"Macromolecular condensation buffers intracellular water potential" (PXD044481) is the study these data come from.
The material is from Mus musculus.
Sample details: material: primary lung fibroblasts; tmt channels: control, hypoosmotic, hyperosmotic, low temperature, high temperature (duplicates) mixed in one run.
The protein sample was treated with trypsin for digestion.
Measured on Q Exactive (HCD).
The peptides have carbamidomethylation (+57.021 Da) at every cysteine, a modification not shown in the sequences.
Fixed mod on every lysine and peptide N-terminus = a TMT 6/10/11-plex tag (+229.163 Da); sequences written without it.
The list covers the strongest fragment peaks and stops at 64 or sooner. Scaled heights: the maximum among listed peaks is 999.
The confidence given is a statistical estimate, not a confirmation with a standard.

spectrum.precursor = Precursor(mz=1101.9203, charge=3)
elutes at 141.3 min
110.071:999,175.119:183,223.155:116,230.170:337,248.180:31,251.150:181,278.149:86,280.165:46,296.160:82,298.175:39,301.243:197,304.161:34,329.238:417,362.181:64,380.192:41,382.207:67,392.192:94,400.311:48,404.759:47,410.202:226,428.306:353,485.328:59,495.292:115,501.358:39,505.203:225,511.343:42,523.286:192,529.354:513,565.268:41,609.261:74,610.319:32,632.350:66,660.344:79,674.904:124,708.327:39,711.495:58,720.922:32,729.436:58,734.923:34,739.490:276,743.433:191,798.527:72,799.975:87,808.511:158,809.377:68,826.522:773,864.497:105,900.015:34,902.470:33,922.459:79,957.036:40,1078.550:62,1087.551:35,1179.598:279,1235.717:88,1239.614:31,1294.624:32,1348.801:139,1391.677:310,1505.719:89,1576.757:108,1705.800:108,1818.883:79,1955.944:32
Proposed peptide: VVTPLSPPTNLHLEANPDTGVLTVSW[Dioxidation]ER (confidence 0.90)
Modified residues: dioxidation on W26
Matched intensity: 91%
Cleavages seen: 21 of 27
Neutral mass: 3302.739 Da
Stretches of unproven order: P4-L5, P7-N10, G20-V21, S25-W26
Interpreted peaks: imm. H (110.071) | y1 (175.119) | LH-CO internal (223.155) | whole tag (230.170) | LH internal (251.150) | PPT-H2O internal (278.149) | VTP-H2O internal (280.165) | PPT internal (296.160) | VTP internal (298.175) | a1 (301.243) | y2 (304.161) | b1 (329.238) | HLE-H2O internal (362.181) | HLE internal (380.192) | a2 (400.311) | PPTN internal (410.202) | b2 (428.306) | a3 (501.358) | y3-NH3 (505.203) | b3-H2O (511.343) | PPTNL internal (523.286) | b3 (529.354) | y4 (609.261) | PPTNLH internal (660.344) | y5 (708.327) | a5 (711.495) | b12-NH3++ (734.923) | b5 (739.490) | b12++ (743.433) | a6 (798.527) | b13++ (799.975) | b6-H2O (808.511) | y6 (809.377) | b6 (826.522) | b14++ (864.497) | b15++ (900.015) | y7 (922.459) | b16++ (957.036) | y9 (1078.550) | y10 (1179.598) | b10 (1235.717) | y22++ (1239.614) | y11 (1294.624) | b11 (1348.801) | y12 (1391.677) | y13 (1505.719) | y14 (1576.757) | y15 (1705.800) | y16 (1818.883) | y17 (1955.944)